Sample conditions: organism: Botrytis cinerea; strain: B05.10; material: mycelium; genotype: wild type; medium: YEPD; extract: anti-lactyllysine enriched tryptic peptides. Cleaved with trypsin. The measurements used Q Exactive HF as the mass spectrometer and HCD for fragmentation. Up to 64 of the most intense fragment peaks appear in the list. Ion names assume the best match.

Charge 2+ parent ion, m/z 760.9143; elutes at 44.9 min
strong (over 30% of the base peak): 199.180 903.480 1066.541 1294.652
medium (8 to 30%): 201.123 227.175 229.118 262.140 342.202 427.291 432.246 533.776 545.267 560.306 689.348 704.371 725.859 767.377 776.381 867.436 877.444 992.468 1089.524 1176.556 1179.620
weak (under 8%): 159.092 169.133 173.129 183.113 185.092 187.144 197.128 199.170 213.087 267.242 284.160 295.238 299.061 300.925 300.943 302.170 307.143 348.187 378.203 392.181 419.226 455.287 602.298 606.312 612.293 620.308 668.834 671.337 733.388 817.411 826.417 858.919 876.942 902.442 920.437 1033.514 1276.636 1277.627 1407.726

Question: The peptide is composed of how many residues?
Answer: The peptide has 12 residues.

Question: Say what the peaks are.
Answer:
262.140 → y2 +DK
432.246 → y4 +GI
560.306 → y5 +Q
689.348 → y6 +E
903.480 → y7 +K(hib)
1066.541 → y8 +Y
533.776 → y8 2+
1179.620 → y9 +L
1294.652 → y10 +D
1407.726 → y11 +I
704.371 → y11 2+
227.175 → b2 +II
342.202 → b3 +D
455.287 → b4 +L
671.337 → y6-H2O
1276.636 → y10-H2O
1277.627 → y10-NH3
199.180 → a2
427.291 → a4
201.123 → internal ID-CO
229.118 → internal ID
378.203 → internal YK(hib)
392.181 → internal DLY
606.312 → internal DLYK(hib)

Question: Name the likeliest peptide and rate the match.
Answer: IIDLYK(hib)EQGIDK, probability 0.90

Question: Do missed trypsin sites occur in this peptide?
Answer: No missed cleavages.

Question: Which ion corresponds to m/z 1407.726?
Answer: m/z 1407.726 is due to y11, that is, the last 11 residues (IDLYKEQGIDK), charge 1+.